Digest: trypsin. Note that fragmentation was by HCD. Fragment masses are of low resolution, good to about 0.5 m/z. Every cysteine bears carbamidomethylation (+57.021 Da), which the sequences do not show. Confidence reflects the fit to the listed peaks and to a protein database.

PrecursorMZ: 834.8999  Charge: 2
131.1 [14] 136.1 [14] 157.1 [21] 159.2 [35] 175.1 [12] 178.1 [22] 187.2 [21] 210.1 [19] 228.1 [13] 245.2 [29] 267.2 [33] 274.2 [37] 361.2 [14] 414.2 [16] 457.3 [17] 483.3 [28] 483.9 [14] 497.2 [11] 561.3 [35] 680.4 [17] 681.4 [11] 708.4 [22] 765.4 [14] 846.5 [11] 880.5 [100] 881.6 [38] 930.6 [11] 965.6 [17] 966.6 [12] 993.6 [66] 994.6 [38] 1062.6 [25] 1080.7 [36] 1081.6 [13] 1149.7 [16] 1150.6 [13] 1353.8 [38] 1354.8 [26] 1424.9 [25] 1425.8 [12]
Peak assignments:
245.2 y2 +IL
561.3 b4
708.4 b5 +F
765.4 b6 +G
880.5 b7 +D
993.6 b8 +L
1080.7 b9 +S
1353.8 b12 +SAD
1424.9 b13 +A
1062.6 b9-H2O
1149.7 b10-H2O
267.2 a2
680.4 a5
965.6 a8
881.6 b7 isotope
994.6 b8 isotope
1081.6 b9 isotope
1150.6 b10-H2O isotope
1354.8 b12 isotope
1425.8 b13 isotope
Proposed peptides:
#1 FFEHFGDLSSADAIL (99%)
Modifications: none | Formula: C78H109N17O24 | Error: +1.3 ppm | Bond coverage: 8 of 14 | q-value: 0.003 | Neutral mass: 1667.785 Da | Specificity: one end was not made by the enzyme | Order not shown by the fragments: F1-H4, S10-D12